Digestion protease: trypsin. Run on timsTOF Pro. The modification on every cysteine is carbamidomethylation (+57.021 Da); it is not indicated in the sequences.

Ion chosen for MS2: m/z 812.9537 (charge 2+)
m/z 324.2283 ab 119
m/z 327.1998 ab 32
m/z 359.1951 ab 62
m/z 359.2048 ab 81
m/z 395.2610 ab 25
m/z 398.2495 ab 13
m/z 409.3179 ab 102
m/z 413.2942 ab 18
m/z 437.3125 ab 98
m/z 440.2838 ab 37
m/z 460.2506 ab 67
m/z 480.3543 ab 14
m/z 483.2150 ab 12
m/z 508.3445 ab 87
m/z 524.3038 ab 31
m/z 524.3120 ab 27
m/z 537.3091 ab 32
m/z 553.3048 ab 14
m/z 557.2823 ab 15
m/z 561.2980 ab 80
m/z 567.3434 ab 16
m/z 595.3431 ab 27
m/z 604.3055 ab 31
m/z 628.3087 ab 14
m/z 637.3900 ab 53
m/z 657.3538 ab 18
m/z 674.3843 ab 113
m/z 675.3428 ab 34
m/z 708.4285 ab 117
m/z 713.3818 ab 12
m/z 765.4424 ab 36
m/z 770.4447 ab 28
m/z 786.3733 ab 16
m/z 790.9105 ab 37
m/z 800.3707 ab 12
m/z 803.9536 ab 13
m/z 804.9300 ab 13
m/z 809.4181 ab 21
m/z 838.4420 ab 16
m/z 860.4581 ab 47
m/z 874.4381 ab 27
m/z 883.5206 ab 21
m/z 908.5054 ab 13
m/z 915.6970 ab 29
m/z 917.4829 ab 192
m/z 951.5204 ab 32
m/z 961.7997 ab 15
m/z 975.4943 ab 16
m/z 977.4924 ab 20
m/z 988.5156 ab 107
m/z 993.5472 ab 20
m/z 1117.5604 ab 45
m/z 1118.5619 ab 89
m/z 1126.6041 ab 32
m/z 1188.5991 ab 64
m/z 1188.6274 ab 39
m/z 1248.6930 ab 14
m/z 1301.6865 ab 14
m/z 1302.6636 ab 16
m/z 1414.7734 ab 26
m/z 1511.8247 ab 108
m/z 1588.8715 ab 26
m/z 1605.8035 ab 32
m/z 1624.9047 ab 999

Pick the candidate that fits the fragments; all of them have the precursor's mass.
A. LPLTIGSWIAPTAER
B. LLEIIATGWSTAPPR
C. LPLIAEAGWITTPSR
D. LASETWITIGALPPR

LPLIAEAGWITTPSR (C).

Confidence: 0.99
Matched peaks:
359.2048  y(3)
460.2506  y(4)
561.2980  y(5)
674.3843  y(6)
860.4581  y(7)
917.4829  y(8)
988.5156  y(9)
1117.5604  y(10)
1188.5991  y(11)
1301.6865  y(12)
1414.7734  y(13)
1511.8247  y(14)
324.2283  b(3)
437.3125  b(4)
508.3445  b(5)
637.3900  b(6)
708.4285  b(7)
765.4424  b(8)
951.5204  b(9)
657.3538  y(6)-17
1248.6930  b(12)-18
409.3179  a(4)
480.3543  a(5)
803.9536  precursor-18(2+)
1624.9047  precursor
524.3038  PLIAE internal
595.3431  PLIAEA internal
Likely also present: ALAALPGVEQAQVVLTAQAAEGATR [z=3] - b(4) 327.1998, b(5) 440.2838, y(6) 604.3055, y(7) 675.3428, y(9) 874.4381